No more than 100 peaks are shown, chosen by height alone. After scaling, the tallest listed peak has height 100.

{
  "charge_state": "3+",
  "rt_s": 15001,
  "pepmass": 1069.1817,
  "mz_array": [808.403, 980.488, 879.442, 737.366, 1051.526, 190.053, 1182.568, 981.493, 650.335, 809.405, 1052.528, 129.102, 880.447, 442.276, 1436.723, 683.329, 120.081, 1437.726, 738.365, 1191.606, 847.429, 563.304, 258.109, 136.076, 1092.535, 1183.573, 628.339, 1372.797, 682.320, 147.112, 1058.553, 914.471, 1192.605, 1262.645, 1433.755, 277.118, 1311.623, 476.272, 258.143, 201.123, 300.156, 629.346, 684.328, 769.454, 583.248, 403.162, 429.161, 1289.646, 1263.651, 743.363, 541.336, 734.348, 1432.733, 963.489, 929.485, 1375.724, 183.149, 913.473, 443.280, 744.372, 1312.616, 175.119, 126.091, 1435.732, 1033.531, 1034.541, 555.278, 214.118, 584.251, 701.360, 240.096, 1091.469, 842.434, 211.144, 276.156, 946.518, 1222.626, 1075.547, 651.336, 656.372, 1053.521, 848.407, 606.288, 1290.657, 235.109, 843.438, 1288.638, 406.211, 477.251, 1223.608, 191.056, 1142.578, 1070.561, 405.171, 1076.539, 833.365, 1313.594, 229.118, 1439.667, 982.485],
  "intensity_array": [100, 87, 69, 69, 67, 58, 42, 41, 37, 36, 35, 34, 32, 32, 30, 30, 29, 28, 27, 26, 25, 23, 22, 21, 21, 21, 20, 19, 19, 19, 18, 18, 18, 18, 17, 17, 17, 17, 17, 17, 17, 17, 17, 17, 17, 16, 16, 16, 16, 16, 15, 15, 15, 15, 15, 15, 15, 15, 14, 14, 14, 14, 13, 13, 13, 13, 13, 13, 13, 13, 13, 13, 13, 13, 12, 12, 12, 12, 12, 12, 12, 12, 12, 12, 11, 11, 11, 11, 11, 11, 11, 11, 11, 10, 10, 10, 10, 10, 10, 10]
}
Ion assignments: y(1)+ = 147.112 | y(2)+ = 276.156 | y(4)+ = 476.272 | y(5)+ = 563.304 | y(6)+ = 650.335 | y(7)+ = 737.366 | y(8)+ = 808.403 | y(9)+ = 879.442 | y(10)+ = 980.488 | y(11)+ = 1051.526 | y(12)+ = 1182.568 | y(14)+ = 1439.667 | b(2)+ = 229.118 | b(8)+ = 1092.535 | b(9)+ = 1191.606 | b(10)+ = 1262.645 | b(11)+ = 1375.724 | y(1)-H2O+ = 129.102 | y(2)-H2O+ = 258.143 | b(23)-NH3++ = 1313.594 | a(2)+ = 201.123 | internal-EQ-H2O = 240.096 | internal-EQ = 258.109 | internal-FE = 277.118 | internal-EK[+42.0106] = 300.156 | internal-IKEK[+42.0106] = 541.336 | F immonium = 120.081 | K(ac)-NH3 immonium = 126.091 | Y immonium = 136.076 | y(6)+ M+1 = 651.336 | y(7)+ M+1 = 738.365 | y(8)+ M+1 = 809.405 | y(9)+ M+1 = 880.447 | y(10)+ M+1 = 981.493 | y(11)+ M+1 = 1052.528 | y(12)+ M+1 = 1183.573 | b(9)+ M+1 = 1192.605 | b(10)+ M+1 = 1263.651
ID: DIKEK[+42.0106]LC[+57.0215]YVALDFEQEMATAASSSSLEK (prob. 55%); else DIK[+42.0106]EKLC[+57.0215]YVALDFEQEMATAASSSSLEK (prob. 30%); else [+42.0106]-DIKEKLC[+57.0215]YVALDFEQEMATAASSSSLEK (prob. 15%)
Neutral mass: 3204.523 Da

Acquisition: Sample species: Homo sapiens. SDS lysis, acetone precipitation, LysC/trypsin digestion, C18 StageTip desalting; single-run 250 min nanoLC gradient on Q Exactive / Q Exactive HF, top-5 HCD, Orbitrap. Recorded for this sample: material: cell line; strain: OVCA433. Protease used: trypsin. These are HCD spectra.